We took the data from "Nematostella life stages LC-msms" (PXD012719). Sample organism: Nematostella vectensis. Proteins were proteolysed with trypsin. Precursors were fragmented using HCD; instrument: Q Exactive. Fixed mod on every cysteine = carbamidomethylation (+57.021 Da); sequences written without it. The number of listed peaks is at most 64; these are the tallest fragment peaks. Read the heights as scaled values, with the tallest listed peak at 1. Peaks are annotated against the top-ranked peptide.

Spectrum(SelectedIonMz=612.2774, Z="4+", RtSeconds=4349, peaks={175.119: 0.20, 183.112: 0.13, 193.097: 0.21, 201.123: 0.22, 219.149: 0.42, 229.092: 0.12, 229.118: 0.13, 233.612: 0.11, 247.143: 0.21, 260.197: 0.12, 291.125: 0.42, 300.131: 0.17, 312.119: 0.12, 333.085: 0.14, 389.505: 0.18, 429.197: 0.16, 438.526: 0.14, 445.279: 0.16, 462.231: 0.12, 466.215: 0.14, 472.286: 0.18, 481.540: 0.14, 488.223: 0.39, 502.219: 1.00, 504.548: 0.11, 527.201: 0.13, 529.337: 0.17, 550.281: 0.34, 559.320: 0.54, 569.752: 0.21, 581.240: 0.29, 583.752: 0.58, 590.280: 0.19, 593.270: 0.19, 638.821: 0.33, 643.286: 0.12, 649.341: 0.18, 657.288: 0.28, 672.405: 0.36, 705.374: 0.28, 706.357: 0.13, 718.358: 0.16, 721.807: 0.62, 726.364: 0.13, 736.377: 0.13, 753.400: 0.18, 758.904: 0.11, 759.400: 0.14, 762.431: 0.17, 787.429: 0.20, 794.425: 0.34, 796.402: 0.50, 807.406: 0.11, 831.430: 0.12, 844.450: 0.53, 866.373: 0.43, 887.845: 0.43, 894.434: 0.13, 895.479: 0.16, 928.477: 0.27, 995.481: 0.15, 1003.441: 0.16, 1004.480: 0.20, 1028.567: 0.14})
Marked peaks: 260.197 = y_2; 445.279 = y_4; 559.320 = y_5; 672.405 = y_6; 787.429 = y_7; 844.450 = y_8; 1004.480 = y_9; 466.215 = b_4; 233.612 = b_4^2; 581.240 = b_5; 291.125 = b_5^2; 866.373 = b_8; 1003.441 = b_9; 502.219 = b_9^2; 583.752 = b_10^2; 389.505 = b_10^3; 657.288 = b_11^2; 438.526 = b_11^3; 721.807 = b_12^2; 481.540 = b_12^3; 887.845 = b_15^2; 229.092 = int. NN; 300.131 = int. NNA; 333.085 = int. CGD
First choice: RGHDDLGDHYFECGDLNNALK, secure, 99%
Molecular formula: C103H152N32O36S
Precursor mass error: +1.5 ppm
Cleavages seen: 13 of 20
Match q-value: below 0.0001
Protein match: PCI domain-containing protein (NEMVEDRAFT_v1g189928, A7SHI2)
Location: 149-169
Precursor neutral mass: 2445.080 Da
Order not fixed by the main ion series: R1-D4, L6-D8, N18-A19, L20-K21
Probable co-eluting peptide: LDTSTLMTEGR (2+), giving 175.119 = y_1; 229.118 = b_2; 462.231 = y_4; 593.270 = y_5; 706.357 = y_6; 807.406 = y_7; 894.434 = y_8; 995.481 = y_9